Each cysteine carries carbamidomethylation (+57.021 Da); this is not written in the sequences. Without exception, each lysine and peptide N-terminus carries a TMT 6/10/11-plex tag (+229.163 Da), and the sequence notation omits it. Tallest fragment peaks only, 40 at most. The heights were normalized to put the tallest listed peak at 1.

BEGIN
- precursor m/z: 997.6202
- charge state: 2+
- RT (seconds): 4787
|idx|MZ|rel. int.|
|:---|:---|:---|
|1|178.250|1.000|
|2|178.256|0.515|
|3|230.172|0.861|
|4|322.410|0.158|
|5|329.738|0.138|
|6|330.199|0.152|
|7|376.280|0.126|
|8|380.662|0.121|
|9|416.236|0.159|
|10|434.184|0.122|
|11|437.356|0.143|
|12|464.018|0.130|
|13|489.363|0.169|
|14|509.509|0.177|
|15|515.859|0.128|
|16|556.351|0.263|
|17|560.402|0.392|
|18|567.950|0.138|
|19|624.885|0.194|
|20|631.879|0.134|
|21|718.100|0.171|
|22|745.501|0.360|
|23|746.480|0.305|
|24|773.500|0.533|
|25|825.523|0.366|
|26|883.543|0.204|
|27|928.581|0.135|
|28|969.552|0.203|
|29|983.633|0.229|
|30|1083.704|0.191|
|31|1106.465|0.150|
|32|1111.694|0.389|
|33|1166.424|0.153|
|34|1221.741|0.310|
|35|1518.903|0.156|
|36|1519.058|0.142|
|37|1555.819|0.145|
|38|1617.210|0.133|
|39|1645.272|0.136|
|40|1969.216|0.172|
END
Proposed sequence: DAKPLQHWALK (high)
Mods: only the fixed ones; Calculated monoisotopic mass: 1993.2082 Da; Explained intensity: 52%; Backbone bonds with an ion: 9 of 10; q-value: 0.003; Residues whose order the peaks leave open: P4-L5
Annotation: tag ion at 230.172, y1 at 376.280, b2 at 416.236, y2 at 489.363, b6^2 at 556.351, y3 at 560.402, b7^2 at 624.885, a3 at 745.501, y4 at 746.480, b3 at 773.500, y10^2 at 825.523, y5 at 883.543, b5 at 983.633, a6 at 1083.704, b6 at 1111.694, y8 at 1221.741

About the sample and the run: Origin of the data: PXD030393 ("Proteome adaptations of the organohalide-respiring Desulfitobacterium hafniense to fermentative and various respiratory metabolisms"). Species of origin: Desulfitobacterium hafniense DCB-2. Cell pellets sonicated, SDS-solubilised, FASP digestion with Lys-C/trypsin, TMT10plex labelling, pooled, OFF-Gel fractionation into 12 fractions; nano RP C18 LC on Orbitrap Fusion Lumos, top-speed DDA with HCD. Recorded for this sample: strain: DCB-2; material: cells; extract: OFF-Gel peptide fraction; fraction: 11. Proteolysis was carried out with trypsin. Tandem mass spectra were obtained on Orbitrap Fusion Lumos by means of HCD fragmentation.